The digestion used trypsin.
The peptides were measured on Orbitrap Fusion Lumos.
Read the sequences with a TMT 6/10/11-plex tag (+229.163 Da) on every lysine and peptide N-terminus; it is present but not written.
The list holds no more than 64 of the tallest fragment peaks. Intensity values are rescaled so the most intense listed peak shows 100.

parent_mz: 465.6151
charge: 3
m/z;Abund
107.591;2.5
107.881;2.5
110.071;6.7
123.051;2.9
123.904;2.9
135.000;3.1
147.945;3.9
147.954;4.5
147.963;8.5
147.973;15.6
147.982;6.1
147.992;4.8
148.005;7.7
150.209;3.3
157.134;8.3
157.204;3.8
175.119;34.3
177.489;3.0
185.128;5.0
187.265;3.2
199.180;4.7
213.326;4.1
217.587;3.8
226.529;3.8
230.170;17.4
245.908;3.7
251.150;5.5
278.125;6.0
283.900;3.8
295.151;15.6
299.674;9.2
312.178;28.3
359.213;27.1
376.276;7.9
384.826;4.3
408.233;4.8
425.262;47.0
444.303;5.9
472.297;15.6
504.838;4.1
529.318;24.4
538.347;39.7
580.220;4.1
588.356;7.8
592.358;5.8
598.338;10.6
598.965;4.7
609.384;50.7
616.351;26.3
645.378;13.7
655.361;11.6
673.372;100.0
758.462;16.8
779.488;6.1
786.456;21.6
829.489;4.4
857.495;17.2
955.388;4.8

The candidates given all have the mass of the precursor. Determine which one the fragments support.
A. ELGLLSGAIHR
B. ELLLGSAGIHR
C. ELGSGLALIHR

C fits best. The matched b and y ions number 6 for A, 5 for B and 13 for C.

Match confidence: 99%
Assignments: 110.07 = H immonium, 157.13 = LA-CO internal, 175.12 = y1, 185.13 = LA internal, 230.17 = intact tag, 251.15 = IH internal, 295.15 = y2-NH3, 312.18 = y2, 359.21 = b1, 408.23 = y3-NH3, 425.26 = y3, 444.30 = a2, 472.30 = b2, 529.32 = b3, 538.35 = y4, 588.36 = a4, 592.36 = y5-NH3, 598.34 = b4-H2O, 609.38 = y5, 616.35 = b4, 645.38 = a5, 655.36 = b5-H2O, 673.37 = b5, 758.46 = a6, 779.49 = y7, 786.46 = b6, 857.50 = b7